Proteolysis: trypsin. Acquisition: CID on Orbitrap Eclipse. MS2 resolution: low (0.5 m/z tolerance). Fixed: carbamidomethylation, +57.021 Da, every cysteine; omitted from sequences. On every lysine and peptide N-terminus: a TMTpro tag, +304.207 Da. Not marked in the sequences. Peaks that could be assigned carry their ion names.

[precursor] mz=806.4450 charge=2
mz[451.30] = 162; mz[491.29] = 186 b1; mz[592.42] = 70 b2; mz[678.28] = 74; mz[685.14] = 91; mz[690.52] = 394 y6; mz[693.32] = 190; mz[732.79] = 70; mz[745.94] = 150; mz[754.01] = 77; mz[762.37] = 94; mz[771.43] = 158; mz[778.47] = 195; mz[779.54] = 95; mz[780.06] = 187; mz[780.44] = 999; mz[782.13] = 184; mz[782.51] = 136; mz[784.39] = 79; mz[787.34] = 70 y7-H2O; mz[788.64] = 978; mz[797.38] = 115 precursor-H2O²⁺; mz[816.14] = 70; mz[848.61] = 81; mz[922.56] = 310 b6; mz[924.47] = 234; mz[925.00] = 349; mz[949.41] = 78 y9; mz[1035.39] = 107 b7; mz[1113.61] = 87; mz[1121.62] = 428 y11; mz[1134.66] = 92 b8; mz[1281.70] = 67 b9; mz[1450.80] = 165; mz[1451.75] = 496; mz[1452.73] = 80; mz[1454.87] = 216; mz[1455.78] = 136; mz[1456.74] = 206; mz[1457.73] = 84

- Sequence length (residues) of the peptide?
  12 amino acid residues.

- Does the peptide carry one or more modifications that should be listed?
  No, none to report.

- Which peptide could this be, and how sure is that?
  WTASGDLVFVGR - 99%

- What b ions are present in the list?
  b1, b2, b6, b7, b8 and b9.

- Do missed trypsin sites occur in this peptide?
  Zero missed sites.